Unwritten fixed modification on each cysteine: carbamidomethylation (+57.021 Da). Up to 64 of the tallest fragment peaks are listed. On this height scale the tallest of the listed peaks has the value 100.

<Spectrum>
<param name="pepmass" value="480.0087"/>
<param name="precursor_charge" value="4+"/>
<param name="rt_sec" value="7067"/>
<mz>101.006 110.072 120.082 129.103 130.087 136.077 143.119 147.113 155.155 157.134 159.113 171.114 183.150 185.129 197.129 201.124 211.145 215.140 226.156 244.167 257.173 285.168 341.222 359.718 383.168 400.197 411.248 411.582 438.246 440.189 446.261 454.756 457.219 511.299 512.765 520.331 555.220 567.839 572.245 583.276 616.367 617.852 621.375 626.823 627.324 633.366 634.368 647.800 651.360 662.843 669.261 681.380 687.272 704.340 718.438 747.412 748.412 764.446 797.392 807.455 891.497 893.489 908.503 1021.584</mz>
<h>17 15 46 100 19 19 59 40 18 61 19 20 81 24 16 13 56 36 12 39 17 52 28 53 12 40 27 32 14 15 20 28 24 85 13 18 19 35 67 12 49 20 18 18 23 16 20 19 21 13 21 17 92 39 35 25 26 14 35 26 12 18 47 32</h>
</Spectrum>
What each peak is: y1 at 147.113, y2 at 244.167, y3 at 341.222, y3 2+ at 171.114, y6 at 807.455, y7 at 908.503, y7 2+ at 454.756, y8 at 1021.584, y8 2+ at 511.299, y9 2+ at 567.839, y10 2+ at 616.367, y10 3+ at 411.248, b2 at 285.168, y1-H2O at 129.103, y1-NH3 at 130.087, y2-H2O at 226.156, b6-NH3 at 669.261, b7-H2O 2+ at 383.168, a2 at 257.173, imm. F at 120.082, imm. Y at 136.077, y10 3+ isotope at 411.582
Top candidate: RQNGDDPLLTYRFPPK, probability 99%
Chemical formula: C86H133N25O25; Intensity explained: 40%; Cleavages seen: 9 of 15; Source protein: Prelamin-A/C (LMNA, P02545); Position in protein: 471-486; Taxon: Homo sapiens; Order not fixed by the main ion series: R1-Q2, N3-D6, Y11-F13

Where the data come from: Species of origin: Homo sapiens. The sample: method: Q Exactive, LC-MS/MS. The proteins had been digested by trypsin. Fragmentation method: HCD.